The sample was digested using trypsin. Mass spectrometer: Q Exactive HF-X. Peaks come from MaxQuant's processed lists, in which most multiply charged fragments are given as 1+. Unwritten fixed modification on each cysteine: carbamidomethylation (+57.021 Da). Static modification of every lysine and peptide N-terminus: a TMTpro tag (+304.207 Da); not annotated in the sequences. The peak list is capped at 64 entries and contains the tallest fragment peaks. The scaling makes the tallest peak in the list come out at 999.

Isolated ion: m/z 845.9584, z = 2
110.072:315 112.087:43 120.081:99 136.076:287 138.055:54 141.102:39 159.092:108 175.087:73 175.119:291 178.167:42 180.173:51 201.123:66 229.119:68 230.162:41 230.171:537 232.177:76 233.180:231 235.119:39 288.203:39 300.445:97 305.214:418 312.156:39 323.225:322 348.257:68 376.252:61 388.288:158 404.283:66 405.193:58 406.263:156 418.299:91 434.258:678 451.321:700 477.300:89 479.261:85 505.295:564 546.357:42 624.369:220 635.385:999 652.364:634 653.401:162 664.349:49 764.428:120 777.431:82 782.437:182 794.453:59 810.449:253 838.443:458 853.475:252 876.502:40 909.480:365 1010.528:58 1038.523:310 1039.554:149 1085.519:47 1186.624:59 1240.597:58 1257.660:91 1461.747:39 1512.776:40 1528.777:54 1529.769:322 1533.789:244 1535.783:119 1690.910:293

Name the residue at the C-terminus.
K, lysine.

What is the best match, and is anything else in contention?
EAFWAEW(ox)K (0.90)

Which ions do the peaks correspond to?
120.08: imm. F | 159.09: imm. W | 305.21: cleaved tag | 405.19: internal AFW | 406.26: a1 | 434.26: b1 | 451.32: y1 | 477.30: a2 | 505.30: b2 | 624.37: a3 | 635.39: y2-H2O | 652.36: b3 | 653.40: y2 | 764.43: y3-H2O | 782.44: y3 | 810.45: a4 | 838.44: b4 | 853.48: y4 | 909.48: b5 | 1010.53: a6 | 1038.52: b6 | 1039.55: y5 | 1186.62: y6 | 1240.60: b7 | 1257.66: y7 | 1690.91: precursor